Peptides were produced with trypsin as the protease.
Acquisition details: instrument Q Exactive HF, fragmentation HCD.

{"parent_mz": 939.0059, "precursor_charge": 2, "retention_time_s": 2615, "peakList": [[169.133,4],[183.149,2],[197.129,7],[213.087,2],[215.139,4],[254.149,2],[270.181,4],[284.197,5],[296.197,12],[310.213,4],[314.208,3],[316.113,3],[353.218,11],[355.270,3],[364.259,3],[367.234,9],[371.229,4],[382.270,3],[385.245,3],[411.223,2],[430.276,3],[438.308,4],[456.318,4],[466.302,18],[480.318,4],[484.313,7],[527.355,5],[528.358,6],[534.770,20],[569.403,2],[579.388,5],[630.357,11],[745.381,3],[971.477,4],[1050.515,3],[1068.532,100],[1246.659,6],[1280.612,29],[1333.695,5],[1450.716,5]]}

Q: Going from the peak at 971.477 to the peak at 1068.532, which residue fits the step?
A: The separation is 97.055, consistent with proline (P) at residue mass 97.053.

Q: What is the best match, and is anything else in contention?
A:
* LTVLGLPDPPEDAEVVGR [secure, 99%]

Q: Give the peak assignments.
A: b2-H2O 197.129 | internal PD 213.087 | b2 215.139 | internal VLG 270.181 | internal LGL 284.197 | b3-H2O 296.197 | b3 314.208 | internal EDA 316.113 | internal TVLG 371.229 | y4 430.276 | a5 456.318 | b5-H2O 466.302 | b5 484.313 | y10++ 534.770 | b6-H2O 579.388 | y6 630.357 | y7 745.381 | y9 971.477 | y10-H2O 1050.515 | y10 1068.532 | y12 1280.612 | y14 1450.716

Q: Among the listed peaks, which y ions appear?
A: y4, y6, y7, y9, y10, y12 and y14.

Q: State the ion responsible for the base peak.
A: That's y10 at m/z 1068.532, in other words the last 10 residues (PPEDAEVVGR), charge 1+.